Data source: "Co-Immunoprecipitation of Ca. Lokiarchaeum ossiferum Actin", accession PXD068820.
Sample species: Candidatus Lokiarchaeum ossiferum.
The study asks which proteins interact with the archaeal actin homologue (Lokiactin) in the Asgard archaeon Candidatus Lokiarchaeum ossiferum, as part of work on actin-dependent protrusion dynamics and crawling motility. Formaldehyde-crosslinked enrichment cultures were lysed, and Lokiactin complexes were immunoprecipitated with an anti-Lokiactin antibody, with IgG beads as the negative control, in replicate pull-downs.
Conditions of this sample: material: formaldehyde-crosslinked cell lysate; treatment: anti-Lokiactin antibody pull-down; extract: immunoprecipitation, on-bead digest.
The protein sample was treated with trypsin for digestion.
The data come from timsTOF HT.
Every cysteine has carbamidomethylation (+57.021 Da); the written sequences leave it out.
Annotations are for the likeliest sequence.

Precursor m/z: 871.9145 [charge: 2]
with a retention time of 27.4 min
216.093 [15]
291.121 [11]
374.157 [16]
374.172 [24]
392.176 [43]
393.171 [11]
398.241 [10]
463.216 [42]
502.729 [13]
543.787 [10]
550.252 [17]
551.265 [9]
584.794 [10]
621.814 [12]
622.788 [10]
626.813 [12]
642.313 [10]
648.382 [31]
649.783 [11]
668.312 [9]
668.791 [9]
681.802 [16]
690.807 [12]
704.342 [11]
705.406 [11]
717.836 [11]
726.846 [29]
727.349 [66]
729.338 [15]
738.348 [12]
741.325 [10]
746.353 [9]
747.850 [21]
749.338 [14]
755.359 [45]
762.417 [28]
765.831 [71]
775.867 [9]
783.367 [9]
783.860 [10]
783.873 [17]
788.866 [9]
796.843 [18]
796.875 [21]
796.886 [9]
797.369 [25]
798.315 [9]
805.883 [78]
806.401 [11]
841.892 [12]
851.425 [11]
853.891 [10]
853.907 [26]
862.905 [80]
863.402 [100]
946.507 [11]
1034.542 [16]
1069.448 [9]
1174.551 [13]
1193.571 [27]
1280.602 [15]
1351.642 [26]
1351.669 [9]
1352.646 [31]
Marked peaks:
374.17: y(4)-H2O+
392.18: y(4)+
398.24: b(4)+
463.22: y(5)+
550.25: y(6)+
648.38: b(6)+
705.41: b(7)+
717.84: b(15)-H2O++
726.85: b(15)++
746.35: b(16)-H2O++
755.36: b(16)++
762.42: b(8)+
765.83: y(16)++
796.88: b(17)-H2O++
797.37: b(17)-NH3++
805.88: b(17)++
862.91: precursor-H2O++
863.40: precursor-NH3++
946.51: b(10)+
1193.57: b(12)+
1280.60: b(13)+
1351.64: b(14)+
1352.65: b(14)+ M+1
Plausible peptides:
* VLGQLHGGPSSCSATGTN: 99%
Calculated mass: 1741.8053 Da
Precursor error: +5.2 ppm
Matched intensity: 59%
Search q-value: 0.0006
Organism: Achromobacter lyticus
Precursor neutral mass: 1741.814 Da
Peptide ends: one end was not made by the enzyme
Residues whose order the peaks leave open: V1-L2, G3-Q4, L5-H6, P9-S10, S11-C12